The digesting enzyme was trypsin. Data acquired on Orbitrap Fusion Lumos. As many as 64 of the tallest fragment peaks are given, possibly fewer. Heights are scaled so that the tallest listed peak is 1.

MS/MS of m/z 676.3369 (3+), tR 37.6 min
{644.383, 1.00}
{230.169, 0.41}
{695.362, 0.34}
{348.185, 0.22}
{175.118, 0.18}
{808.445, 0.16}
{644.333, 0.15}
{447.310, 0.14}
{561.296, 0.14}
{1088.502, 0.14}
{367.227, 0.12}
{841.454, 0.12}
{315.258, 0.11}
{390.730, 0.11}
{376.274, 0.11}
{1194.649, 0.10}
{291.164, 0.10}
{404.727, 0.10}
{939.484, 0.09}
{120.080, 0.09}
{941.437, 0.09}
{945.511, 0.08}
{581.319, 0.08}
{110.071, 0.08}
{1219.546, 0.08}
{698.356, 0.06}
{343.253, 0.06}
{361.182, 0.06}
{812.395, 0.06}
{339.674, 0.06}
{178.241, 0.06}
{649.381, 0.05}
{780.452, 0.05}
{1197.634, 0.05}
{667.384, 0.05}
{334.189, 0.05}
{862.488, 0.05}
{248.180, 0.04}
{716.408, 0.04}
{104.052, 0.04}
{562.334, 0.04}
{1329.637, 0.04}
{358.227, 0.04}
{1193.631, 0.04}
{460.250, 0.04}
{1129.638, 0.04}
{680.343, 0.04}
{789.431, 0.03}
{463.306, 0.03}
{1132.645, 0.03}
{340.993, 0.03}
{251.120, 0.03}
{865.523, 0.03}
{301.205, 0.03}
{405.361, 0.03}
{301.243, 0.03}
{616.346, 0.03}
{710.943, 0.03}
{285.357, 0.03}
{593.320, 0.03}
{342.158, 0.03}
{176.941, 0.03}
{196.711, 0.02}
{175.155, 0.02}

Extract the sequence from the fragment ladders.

The precursor sits at m/z 676.3369 with charge 3+, so the neutral mass is 2025.989 Da.

y-ion series, C-terminus onward, starting at 19.018 (water plus a proton):
y1 175.118: +156.100 = R
y 361.182: +186.064 = a gap, perhaps W, or A + D, or E + G
y 460.250: +99.068 = V
y 561.296: +101.046 = T
y 698.356: +137.060 = H
y 812.395: +114.039 = N
y 941.437: +129.042 = E
y 1088.502: +147.065 = F
y 1219.546: +131.044 = M
From the end of the y ladder to the whole peptide (MH+): 807.45 = a gap (residues unknown)

Take a proton (1.007) as the start and read the b series from the N-terminus:
b1 367.227: +366.220 = H with the terminal +229.16
b3 581.319: +214.092 = a gap, perhaps D + V
b4 695.362: +114.043 = N
b5 808.445: +113.083 = L/I
b6 939.484: +131.039 = M
b 1329.637: +390.153 = a gap (residues unknown)

So far the sequence reads (tmt)-H[214.092 Da]NLMFENHTV[186.064 Da]R, with masses in place of the unread parts. Read L as L or I.

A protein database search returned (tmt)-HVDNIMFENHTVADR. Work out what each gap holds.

Gap 214.092 -> VD (214.095)
Gap 186.064 -> AD (186.064)
The peptide's calculated mass is 2025.989 Da.

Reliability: firm
Ions assigned: 175.12 y1, 361.18 y3, 460.25 y4, 561.30 y5, 698.36 y6, 812.40 y7, 941.44 y8, 1088.50 y9, 1219.55 y10, 367.23 b1, 581.32 b3, 291.16 b3++, 695.36 b4, 348.19 b4++, 808.45 b5, 404.73 b5++, 939.48 b6, 1329.64 b9, 680.34 y6-H2O, 339.67 b4-NH3++, 780.45 a5, 104.05 imm M, 110.07 imm H, 120.08 imm F, 230.17 intact tag